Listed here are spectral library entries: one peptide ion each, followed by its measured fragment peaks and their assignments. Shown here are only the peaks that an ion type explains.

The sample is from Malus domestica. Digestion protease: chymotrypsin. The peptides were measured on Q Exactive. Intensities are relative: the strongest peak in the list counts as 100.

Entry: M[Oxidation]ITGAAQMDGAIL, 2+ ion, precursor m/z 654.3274
<peaks>
mz[101.072] = 10 imm. Q
mz[104.054] = 33 imm. M
mz[132.104] = 21 y1
mz[233.134] = 23 a2
mz[244.095] = 14 internal DGA
mz[245.188] = 54 y2
mz[247.077] = 10 internal MD
mz[261.129] = 18 b2
mz[304.099] = 31 internal MDG
mz[362.176] = 11 b3
mz[375.136] = 12 internal QMD
mz[462.241] = 10 a5
mz[490.238] = 32 b5
mz[561.276] = 39 b6
mz[689.336] = 100 b7
mz[820.377] = 21 b8
mz[935.403] = 16 b9
mz[992.421] = 53 b10
mz[999.459] = 11 b11-CH4SO
mz[1045.443] = 10 b11-H2O
mz[1063.460] = 22 b11
</peaks>
Confidence: firm, 99%

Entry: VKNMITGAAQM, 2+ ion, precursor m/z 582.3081
<peaks>
mz[84.044] = 30 imm. Q-NH3
mz[84.082] = 57 imm. K-NH3
mz[86.098] = 100 imm. L/I
mz[101.072] = 37 imm. Q
mz[104.054] = 26 imm. M
mz[150.060] = 42 y1
mz[200.105] = 36 internal GAA
mz[228.173] = 9 b2
mz[260.109] = 46 y2-H2O
mz[261.093] = 40 y2-NH3
mz[278.120] = 19 y2
mz[301.155] = 15 internal TGAA
mz[332.130] = 9 y3-NH3
mz[359.176] = 9 internal NMI
mz[586.341] = 12 b5
mz[815.454] = 33 b8
mz[886.488] = 11 b9
</peaks>
Confidence: firm, 99%